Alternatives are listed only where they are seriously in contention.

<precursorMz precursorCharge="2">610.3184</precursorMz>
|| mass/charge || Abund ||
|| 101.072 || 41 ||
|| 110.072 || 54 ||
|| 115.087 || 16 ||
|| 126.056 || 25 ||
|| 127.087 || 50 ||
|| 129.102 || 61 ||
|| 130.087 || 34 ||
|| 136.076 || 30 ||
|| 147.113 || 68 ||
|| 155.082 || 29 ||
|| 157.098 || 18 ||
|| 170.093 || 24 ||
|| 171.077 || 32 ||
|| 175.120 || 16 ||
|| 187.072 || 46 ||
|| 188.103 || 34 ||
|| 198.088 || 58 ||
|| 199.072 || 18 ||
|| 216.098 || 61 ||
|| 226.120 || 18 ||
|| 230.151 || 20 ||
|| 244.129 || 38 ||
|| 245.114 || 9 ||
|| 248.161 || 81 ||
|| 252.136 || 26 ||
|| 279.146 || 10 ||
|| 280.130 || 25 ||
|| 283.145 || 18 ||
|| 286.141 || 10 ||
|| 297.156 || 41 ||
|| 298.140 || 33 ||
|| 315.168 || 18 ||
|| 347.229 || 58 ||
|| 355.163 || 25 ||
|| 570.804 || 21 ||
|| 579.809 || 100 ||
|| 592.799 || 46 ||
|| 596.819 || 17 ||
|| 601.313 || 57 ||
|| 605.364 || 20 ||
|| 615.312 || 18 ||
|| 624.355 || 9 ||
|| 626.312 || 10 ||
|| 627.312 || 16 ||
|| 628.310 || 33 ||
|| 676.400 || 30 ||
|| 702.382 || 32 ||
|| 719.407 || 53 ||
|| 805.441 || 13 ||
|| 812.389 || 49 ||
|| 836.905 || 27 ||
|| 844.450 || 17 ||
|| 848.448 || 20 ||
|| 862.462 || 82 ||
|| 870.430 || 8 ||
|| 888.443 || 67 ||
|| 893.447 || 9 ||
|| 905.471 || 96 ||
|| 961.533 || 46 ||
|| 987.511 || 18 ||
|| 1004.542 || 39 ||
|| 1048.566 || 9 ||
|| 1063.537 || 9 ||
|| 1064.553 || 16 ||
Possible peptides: {"QSVGENTR[Deamidated]VTK": "fair", "QSVGEN[Deamidated]TRVTK": "speculative"}
The peaks do not settle the modification site.
Species: Homo sapiens
Neutral mass: 1218.622 Da
Marked peaks, taking the likeliest candidate: 101.072 = a1, 129.102 = y1-H2O, 130.087 = y1-NH3, 147.113 = y1, 157.098 = internal VG, 187.072 = internal GE, 188.103 = a2, 198.088 = b2-H2O, 199.072 = b2-NH3, 216.098 = b2, 226.120 = internal SVG-H2O, 230.151 = y2-H2O, 244.129 = internal SVG, 248.161 = y2, 286.141 = internal VGE, 297.156 = b3-H2O, 298.140 = b3-NH3, 315.168 = b3, 347.229 = y3, 355.163 = b4-NH3, 601.313 = precursor-H2O^2, 605.364 = y5, 702.382 = y6-NH3, 719.407 = y6, 848.448 = y7, 888.443 = y8-NH3, 905.471 = y8, 987.511 = y9-NH3, 1004.542 = y9

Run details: Sample organism: Homo sapiens. Recorded for this sample: material: stimulated saliva; extract: LysC and trypsin digest; method: nano-LC C18 reversed phase, Q Exactive HF, top12 DDA HCD. The digesting enzyme was trypsin. The fragmentation method was HCD.